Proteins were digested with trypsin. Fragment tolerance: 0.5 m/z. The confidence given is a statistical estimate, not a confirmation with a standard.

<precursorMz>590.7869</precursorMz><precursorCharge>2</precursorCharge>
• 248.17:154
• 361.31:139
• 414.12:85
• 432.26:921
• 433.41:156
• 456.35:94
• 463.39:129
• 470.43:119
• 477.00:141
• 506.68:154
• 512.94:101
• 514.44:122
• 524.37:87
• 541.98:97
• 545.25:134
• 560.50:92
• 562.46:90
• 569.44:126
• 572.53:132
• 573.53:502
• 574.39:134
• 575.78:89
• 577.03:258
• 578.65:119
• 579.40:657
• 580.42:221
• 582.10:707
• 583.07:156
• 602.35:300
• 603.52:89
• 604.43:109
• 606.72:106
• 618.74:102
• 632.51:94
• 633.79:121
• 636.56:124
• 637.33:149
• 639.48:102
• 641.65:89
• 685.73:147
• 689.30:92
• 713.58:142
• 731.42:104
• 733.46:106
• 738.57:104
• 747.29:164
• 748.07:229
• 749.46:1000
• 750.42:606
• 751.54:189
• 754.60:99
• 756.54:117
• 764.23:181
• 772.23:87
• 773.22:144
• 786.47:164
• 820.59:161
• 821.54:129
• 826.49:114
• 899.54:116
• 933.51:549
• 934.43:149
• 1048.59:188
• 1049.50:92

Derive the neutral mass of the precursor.
Using (m/z − 1.00728) × 2, the mass is 1179.559 Da.

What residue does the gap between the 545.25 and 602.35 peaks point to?
That is a gap of 57.10, so it matches glycine (G) (residue mass 57.02).

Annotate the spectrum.
248.17 (y2) | 361.31 (y3) | 545.25 (y5) | 602.35 (y6) | 749.46 (y7) | 579.40 (b5) | 933.51 (b9) | 1048.59 (b10) | 432.26 (y4 or b4) | 731.42 (b7-H2O or y7-H2O) | 582.10 (prec-H2O²⁺) | 580.42 (b5 iso1) | 603.52 (y6 iso1) | 750.42 (y7 iso1) | 1049.50 (b10 iso1)

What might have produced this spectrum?
VM[Oxidation]QGFGIALDN
Reliability: 99%